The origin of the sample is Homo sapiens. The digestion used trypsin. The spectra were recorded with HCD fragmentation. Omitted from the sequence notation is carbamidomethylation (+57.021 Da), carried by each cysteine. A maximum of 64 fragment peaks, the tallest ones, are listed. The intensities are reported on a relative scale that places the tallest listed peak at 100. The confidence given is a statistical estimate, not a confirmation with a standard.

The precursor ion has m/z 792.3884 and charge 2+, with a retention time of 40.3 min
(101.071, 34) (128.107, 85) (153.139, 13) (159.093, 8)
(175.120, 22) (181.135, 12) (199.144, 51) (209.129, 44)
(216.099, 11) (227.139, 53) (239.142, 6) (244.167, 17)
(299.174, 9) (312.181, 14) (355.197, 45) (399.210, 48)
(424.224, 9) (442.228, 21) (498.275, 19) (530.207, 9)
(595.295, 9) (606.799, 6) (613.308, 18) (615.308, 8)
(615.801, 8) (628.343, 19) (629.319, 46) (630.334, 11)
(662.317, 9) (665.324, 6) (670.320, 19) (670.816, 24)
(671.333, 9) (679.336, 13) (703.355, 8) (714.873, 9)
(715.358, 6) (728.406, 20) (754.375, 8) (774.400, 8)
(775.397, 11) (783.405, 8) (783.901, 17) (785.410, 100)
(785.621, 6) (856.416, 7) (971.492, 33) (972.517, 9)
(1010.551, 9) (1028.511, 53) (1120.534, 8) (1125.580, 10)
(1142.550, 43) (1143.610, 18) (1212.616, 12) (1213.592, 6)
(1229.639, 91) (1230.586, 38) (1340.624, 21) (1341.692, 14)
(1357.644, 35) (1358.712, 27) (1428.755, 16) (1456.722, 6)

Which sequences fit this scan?
[Acetyl]-LAQSNGWGVMVSHR
Est. probability: 0.99

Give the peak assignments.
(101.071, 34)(imm Q) (128.107, 85)(a1+) (153.139, 13)(?) (159.093, 8)(imm W)
(175.120, 22)(y1+) (181.135, 12)(?) (199.144, 51)(a2+) (209.129, 44)(b2-H2O+)
(216.099, 11)(int. QS) (227.139, 53)(b2+) (239.142, 6)(?) (244.167, 17)(?)
(299.174, 9)(?) (312.181, 14)(y2+) (355.197, 45)(b3+) (399.210, 48)(y3+)
(424.224, 9)(b4-H2O+) (442.228, 21)(b4+) (498.275, 19)(y4+) (530.207, 9)(?)
(595.295, 9)(b6-H2O+) (606.799, 6)(?) (613.308, 18)(?) (615.308, 8)(y11++)
(615.801, 8)(?) (628.343, 19)(?) (629.319, 46)(y5+) (630.334, 11)(?)
(662.317, 9)(?) (665.324, 6)(?) (670.320, 19)(y12-H2O++) (670.816, 24)(y12-NH3++)
(671.333, 9)(?) (679.336, 13)(y12++) (703.355, 8)(?) (714.873, 9)(?)
(715.358, 6)(?) (728.406, 20)(?) (754.375, 8)(?) (774.400, 8)(?)
(775.397, 11)(?) (783.405, 8)(?) (783.901, 17)(?) (785.410, 100)(y7+)
(785.621, 6)(?) (856.416, 7)(?) (971.492, 33)(y8+) (972.517, 9)(?)
(1010.551, 9)(?) (1028.511, 53)(y9+) (1120.534, 8)(?) (1125.580, 10)(?)
(1142.550, 43)(y10+) (1143.610, 18)(?) (1212.616, 12)(?) (1213.592, 6)(?)
(1229.639, 91)(?) (1230.586, 38)(?) (1340.624, 21)(y12-NH3+) (1341.692, 14)(?)
(1357.644, 35)(y12+) (1358.712, 27)(?) (1428.755, 16)(?) (1456.722, 6)(?)

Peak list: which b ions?
b2, b3 and b4.

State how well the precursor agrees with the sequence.
Theoretical m/z = 792.3910, thus error = -3.3 ppm.